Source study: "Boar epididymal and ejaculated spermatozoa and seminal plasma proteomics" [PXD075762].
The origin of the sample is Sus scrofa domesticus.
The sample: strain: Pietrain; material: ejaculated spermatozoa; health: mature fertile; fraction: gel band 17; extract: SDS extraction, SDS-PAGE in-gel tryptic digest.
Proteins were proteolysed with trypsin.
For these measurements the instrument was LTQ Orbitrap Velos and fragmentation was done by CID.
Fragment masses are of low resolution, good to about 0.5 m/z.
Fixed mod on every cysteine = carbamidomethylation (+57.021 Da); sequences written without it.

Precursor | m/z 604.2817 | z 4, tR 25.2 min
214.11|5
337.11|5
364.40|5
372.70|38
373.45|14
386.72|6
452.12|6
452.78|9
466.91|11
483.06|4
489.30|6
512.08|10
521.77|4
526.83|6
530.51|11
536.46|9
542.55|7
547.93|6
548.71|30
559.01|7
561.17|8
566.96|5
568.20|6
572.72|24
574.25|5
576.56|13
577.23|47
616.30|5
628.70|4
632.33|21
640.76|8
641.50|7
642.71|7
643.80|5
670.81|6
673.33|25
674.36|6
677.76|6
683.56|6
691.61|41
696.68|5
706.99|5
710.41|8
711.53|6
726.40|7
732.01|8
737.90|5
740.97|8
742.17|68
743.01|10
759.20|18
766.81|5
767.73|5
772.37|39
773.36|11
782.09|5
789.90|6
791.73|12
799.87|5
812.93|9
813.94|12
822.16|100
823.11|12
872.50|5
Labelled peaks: {"466.91": "b8++", "548.71": "y13+++", "577.23": "y9++", "616.30": "b5", "640.76": "y10++", "673.33": "b6", "674.36": "b6 13C", "691.61": "y11++", "742.17": "y12++", "772.37": "b7", "773.36": "b7 13C", "812.93": "y13-H2O++", "822.16": "y13++"}
Leading candidate: CLRGEGVCTTQNSQQCM[Oxidation]LKK 0.90
Mods: oxidation on M17
Error: +0.3 ppm
Bond coverage: 7 of 19
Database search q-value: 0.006
Source protein: Acrosomal vesicle protein 1 (ACRV1, D3K5J6)
Protein positions: 209-228
Residues the ladder does not order: C1-E5, N12-K20